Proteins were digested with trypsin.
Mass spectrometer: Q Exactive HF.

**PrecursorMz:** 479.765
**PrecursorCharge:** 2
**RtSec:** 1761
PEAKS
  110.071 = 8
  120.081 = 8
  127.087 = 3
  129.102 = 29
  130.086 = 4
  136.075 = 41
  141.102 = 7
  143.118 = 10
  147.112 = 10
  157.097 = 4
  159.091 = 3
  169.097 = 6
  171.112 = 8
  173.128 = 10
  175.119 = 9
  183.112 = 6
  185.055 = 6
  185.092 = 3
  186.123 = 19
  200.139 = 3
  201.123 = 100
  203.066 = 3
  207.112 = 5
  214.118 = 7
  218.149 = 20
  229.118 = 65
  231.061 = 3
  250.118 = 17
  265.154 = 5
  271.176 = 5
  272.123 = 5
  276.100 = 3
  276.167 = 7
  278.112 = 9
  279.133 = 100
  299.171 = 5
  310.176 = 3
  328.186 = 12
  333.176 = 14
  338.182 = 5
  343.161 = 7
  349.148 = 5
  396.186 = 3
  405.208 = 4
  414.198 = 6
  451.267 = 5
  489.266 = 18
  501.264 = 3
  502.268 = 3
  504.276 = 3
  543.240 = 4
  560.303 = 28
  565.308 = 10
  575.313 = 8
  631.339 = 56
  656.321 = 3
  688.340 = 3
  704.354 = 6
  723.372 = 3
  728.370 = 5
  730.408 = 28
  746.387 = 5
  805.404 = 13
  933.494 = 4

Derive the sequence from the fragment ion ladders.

The precursor, m/z 479.765 with charge state 2+, has neutral mass 957.515 Da.

y ions in order from the C-terminus, measured from water plus a proton (19.018):
y1 147.112: +128.094 = K
y2 218.149: +71.037 = A
y3 333.176: +115.027 = D
y? 489.266: +156.090 = a gap that could be R, or G + V
y? 560.303: +71.037 = A
y? 631.339: +71.036 = A
y? 730.408: +99.069 = V
MH+ exceeds the last y ion by 228.11, corresponding to a gap that could be D + L/I, or E + V

Starting from a proton (1.007), the b series reads from the N-terminus:
b2 229.118: +228.111 = a gap that could be D + L/I, or E + V, or M + P
b3 328.186: +99.068 = V

The steps fix <228.111>VAA<156.090>DAK, where a mass stands for residues that they leave open.

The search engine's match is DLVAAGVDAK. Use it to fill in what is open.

228.111 = DL (calculated 228.111)
156.090 = GV (calculated 156.090)
Peptide mass: 957.513 Da (calculated).

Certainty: firm
Marked peaks: y1+ at 147.112 | y2+ at 218.149 | y3+ at 333.176 | y5+ at 489.266 | y6+ at 560.303 | y7+ at 631.339 | y8+ at 730.408 | b2+ at 229.118 | b3+ at 328.186 | y1-H2O+ at 129.102 | y1-NH3+ at 130.086 | y2-H2O+ at 200.139 | b3-H2O+ at 310.176 | b8-H2O+ at 723.372 | a2+ at 201.123 | int VA-CO at 143.118 | int GV at 157.097 | int VA at 171.112 | int GVD at 272.123 | int VAAG at 299.171 | int AGVD at 343.161